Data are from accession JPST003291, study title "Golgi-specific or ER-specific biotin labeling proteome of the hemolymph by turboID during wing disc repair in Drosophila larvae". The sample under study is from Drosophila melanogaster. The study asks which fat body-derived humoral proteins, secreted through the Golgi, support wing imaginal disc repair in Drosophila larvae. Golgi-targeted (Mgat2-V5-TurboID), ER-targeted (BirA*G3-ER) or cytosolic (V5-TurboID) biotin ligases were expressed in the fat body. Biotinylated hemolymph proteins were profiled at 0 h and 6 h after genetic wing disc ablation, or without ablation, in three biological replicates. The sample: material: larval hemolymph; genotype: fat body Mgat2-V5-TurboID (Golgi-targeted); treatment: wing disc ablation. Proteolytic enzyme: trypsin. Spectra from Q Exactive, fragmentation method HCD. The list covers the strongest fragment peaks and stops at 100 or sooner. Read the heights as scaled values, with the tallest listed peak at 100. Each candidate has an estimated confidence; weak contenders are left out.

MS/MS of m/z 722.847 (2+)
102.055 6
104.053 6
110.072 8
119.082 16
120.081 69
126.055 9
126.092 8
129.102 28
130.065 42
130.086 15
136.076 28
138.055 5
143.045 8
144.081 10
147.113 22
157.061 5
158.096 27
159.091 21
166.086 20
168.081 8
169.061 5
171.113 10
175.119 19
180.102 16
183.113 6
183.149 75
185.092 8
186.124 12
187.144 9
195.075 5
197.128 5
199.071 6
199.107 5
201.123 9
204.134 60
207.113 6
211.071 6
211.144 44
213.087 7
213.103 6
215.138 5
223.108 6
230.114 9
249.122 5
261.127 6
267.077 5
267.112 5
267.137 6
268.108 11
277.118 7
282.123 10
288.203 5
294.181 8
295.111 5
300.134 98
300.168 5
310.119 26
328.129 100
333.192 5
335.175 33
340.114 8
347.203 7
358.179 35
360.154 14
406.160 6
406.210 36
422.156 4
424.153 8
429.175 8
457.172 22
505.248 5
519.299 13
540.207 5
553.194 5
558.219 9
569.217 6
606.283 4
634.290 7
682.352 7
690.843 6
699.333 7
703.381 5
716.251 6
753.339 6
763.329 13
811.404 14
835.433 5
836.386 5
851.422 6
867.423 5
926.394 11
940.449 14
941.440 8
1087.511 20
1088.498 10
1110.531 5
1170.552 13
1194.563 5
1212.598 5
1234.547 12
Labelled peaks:
m/z 147.113: y1
m/z 204.134: y2
m/z 335.175: y3
m/z 406.210: y4
m/z 519.299: y5
m/z 682.352: y6
m/z 811.404: y7
m/z 940.449: y8
m/z 1087.511: y9
m/z 1234.547: y10
m/z 211.144: b2
m/z 358.179: b3
m/z 505.248: b4
m/z 634.290: b5
m/z 763.329: b6
m/z 926.394: b7
m/z 129.102: y1-18
m/z 130.086: y1-17
m/z 186.124: y2-18
m/z 1170.552: y10-64
m/z 294.181: b3-64
m/z 699.333: b6-64
m/z 183.149: a2
m/z 690.843: p-64^2
m/z 406.160: int. FEE
m/z 422.156: int. EEY
m/z 424.153: int. M(ox)FE
m/z 553.194: int. M(ox)FEE
m/z 102.055: immonium E
m/z 104.053: immonium M
m/z 120.081: immonium F
m/z 136.076: immonium Y
Best hit: PLM(ox)FEEYIAMGK
ID confidence: 99%
Modifications: oxidation on M3
Elemental formula: C66H101N13O19S2
Calculated mass: 1443.6778 Da
Intensity explained: 45%
Backbone bonds with an ion: 10 of 11
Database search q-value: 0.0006
Source protein: Larval serum protein 1 alpha chain (Lsp1alpha, P11995)
Organism: Drosophila melanogaster
Specificity: one end was not made by the enzyme